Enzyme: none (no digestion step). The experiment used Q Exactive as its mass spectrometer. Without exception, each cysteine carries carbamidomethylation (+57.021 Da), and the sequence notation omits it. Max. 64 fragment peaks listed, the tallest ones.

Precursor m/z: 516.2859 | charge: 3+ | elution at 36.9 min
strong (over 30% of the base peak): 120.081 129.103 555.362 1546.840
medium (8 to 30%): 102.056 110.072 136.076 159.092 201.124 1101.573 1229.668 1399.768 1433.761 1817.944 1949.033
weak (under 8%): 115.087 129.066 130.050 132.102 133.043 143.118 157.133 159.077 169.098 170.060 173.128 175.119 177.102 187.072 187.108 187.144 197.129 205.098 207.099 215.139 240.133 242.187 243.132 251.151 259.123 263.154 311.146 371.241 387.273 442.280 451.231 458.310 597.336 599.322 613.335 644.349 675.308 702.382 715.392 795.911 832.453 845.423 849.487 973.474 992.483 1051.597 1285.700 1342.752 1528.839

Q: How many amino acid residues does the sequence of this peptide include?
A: 13 residues.

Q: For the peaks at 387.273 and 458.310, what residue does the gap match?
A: Subtraction gives 71.037, which matches the residue mass of alanine (A) (71.037).

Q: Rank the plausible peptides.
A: FGLKKEECPAVRL [high]

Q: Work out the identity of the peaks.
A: 102.06 = E immonium, 120.08 = F immonium, 132.10 = y1+, 133.04 = C(cam) immonium, 177.10 = a2+, 205.10 = b2+, 387.27 = y3+, 458.31 = y4+, 555.36 = y5+, 715.39 = y6+, 832.45 = b7+, 973.47 = y8+, 992.48 = b8+, 1101.57 = y9+, 1229.67 = y10+, 1342.75 = y11+, 1399.77 = y12+, 1546.84 = parent+